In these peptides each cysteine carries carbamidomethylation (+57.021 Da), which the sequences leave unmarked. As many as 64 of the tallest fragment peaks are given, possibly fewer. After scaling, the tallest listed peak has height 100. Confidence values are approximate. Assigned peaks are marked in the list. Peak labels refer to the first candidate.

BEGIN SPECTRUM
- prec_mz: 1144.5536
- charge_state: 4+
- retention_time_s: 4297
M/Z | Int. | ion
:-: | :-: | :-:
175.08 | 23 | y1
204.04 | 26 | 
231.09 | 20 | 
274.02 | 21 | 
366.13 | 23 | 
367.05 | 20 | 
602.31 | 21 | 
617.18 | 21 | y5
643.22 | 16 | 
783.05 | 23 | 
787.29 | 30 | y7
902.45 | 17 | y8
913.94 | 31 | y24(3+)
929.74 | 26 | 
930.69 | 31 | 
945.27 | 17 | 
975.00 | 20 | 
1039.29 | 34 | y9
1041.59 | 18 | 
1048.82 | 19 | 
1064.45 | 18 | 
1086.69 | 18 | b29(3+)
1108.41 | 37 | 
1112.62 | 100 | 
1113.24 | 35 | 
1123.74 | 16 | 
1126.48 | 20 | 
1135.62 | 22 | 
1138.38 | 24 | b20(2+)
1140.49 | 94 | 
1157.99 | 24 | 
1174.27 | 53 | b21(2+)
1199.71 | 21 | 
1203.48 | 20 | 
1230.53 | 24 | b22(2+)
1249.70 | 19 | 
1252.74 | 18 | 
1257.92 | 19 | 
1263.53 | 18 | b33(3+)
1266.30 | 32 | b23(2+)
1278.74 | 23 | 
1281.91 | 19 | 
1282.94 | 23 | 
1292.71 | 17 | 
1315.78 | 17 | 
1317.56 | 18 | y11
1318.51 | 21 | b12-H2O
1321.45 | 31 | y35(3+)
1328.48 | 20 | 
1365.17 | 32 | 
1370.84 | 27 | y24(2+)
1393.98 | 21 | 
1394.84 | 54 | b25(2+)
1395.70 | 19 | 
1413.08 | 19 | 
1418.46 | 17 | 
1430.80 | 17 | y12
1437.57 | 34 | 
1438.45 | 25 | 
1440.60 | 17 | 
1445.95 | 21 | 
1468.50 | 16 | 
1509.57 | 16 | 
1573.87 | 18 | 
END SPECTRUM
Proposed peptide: KHEAFESDLAAHQDRVEQIAAIAQELNELDYHDAVNVNDR with an M+1 precursor (very likely)
Formula: C195H301N59O69
Explained intensity: 30%
Protein's organism: Homo sapiens
Precursor neutral mass: 4574.185 Da (M+1 peak)

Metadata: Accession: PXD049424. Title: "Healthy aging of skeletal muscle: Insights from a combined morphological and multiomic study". Organism(s): Homo sapiens. Conditions of this sample: material: skeletal muscle biopsy; clinical group: healthy (no neuromuscular disorder); extract: whole tissue protein lysate, tryptic digest. Digestion of the proteins employed trypsin. Fragment spectra were generated by HCD and measured on Orbitrap Fusion Lumos. Low-resolution MS/MS; allow 0.5 m/z on fragment masses.